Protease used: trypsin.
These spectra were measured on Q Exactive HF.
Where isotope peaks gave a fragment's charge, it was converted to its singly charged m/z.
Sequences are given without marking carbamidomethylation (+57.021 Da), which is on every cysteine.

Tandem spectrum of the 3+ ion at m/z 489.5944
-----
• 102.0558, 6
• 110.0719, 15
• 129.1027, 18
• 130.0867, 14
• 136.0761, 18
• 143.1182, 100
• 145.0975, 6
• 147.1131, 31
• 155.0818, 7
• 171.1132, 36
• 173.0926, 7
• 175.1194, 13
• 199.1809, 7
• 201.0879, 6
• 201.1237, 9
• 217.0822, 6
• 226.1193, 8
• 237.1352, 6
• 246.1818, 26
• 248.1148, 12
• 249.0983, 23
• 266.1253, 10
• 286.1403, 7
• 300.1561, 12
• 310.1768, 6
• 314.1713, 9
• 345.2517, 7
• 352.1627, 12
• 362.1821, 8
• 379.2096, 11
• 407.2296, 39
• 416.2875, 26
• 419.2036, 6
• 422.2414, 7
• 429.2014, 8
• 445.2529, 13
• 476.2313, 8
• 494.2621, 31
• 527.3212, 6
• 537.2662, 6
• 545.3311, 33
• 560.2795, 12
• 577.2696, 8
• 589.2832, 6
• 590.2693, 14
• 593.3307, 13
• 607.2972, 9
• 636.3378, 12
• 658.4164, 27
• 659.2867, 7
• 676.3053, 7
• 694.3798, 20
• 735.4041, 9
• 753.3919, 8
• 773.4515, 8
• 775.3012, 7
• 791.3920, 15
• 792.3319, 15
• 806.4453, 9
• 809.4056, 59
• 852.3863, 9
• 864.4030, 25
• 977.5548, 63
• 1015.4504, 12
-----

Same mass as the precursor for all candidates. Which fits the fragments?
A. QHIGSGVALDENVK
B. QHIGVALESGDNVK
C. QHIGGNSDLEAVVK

The answer is QHIGGNSDLEAVVK, option C.

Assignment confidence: very high, 99%
Matched peaks: 102.06 [E immonium]; 110.07 [H immonium]; 129.10 [y1-H2O]; 130.09 [y1-NH3]; 147.11 [y1]; 246.18 [y2]; 248.11 [b2-H2O]; 249.10 [b2-NH3]; 266.13 [b2]; 300.16 [internal-EAV]; 314.17 [internal-LEA]; 345.25 [y3]; 362.18 [b3-NH3]; 379.21 [b3]; 416.29 [y4]; 419.20 [b4-NH3]; 429.20 [internal-DLEA]; 476.23 [b5-NH3]; 527.32 [y5-H2O]; 545.33 [y5]; 589.28 [b6-H2O]; 590.27 [b6-NH3]; 607.30 [b6]; 658.42 [y6]; 792.33 [b8-NH3]